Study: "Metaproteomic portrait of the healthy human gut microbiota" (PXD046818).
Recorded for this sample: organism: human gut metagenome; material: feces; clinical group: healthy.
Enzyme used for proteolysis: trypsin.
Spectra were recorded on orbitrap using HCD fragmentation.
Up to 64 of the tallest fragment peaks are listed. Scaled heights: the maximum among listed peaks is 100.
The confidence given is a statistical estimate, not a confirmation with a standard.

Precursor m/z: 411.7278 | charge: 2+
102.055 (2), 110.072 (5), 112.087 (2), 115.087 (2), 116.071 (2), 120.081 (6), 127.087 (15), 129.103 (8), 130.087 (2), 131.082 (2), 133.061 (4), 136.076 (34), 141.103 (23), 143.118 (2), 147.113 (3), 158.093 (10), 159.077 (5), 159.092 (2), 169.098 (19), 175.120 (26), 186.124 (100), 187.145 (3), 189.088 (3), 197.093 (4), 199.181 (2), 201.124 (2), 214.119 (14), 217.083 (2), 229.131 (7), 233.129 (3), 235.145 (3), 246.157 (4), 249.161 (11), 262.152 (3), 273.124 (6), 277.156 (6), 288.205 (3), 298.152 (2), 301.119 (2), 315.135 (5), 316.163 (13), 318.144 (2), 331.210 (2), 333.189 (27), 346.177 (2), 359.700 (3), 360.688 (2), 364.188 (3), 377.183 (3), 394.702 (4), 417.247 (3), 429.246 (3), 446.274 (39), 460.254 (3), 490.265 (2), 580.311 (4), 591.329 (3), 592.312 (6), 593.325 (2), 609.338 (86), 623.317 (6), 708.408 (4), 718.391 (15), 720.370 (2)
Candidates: {"NVYLSAR": 0.99}
Elemental formula: C36H59N11O11; Precursor mass error: +1.8 ppm; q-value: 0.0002; Residues whose order the peaks leave open: none
Peak identities: 112.087 imm R-NH3 | 131.082 SA-CO internal | 136.076 imm Y | 158.093 y1-NH3 | 159.077 SA internal | 175.120 y1 | 186.124 a2 | 197.093 b2-NH3 | 201.124 LS internal | 214.119 b2 | 229.131 y2-NH3 | 246.157 y2 | 249.161 YL-CO internal | 277.156 YL internal | 316.163 y3-NH3 | 333.189 y3 | 346.177 YLS-H2O internal | 364.188 YLS internal | 377.183 b3 | 429.246 y4-NH3 | 446.274 y4 | 490.265 b4 | 591.329 y5-H2O | 592.312 y5-NH3 | 609.338 y5 | 708.408 y6